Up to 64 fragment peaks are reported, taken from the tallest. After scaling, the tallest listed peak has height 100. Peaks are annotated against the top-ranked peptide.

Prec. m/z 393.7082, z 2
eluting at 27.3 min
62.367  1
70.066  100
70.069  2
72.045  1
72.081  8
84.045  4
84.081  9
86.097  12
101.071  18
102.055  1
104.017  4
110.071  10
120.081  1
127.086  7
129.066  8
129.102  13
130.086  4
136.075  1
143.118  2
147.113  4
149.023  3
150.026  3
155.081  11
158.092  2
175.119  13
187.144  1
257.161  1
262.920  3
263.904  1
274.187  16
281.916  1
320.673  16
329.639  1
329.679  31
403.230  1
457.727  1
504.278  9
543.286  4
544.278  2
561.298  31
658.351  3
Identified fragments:
mz,ion
70.066,imm(P)
72.081,imm(V)
84.045,imm(E-H2O)
101.071,a2
102.055,imm(E)
127.086,internal PG-CO
129.066,b2
155.081,internal PG
158.092,y1-NH3
175.119,y1
257.161,y2-NH3
274.187,y2
320.673,y6-H2O++
329.679,y6++
403.230,y3
504.278,y4
543.286,y5-H2O
561.298,y5
658.351,y6
Top candidate: GAPGTEVR
Posterior probability: 99%
Mods: none
Chemical formula: C32H55N11O12
Share of listed intensity explained: 78%
Bonds covered: 6 of 7
From protein: Chondroitin sulfate proteoglycan 4 (CSPG4, Q6UVK1)
Taxon: Homo sapiens
Order not shown by the fragments: G1-A2

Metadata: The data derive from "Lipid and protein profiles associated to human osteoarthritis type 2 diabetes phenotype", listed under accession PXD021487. The analysed material came from Homo sapiens. Recorded for this sample: material: cartilage tissue; clinical group: osteoarthritis; extract: tryptic peptide digest. The proteins underwent trypsin digestion. Instrument = Q Exactive; fragmentation = HCD.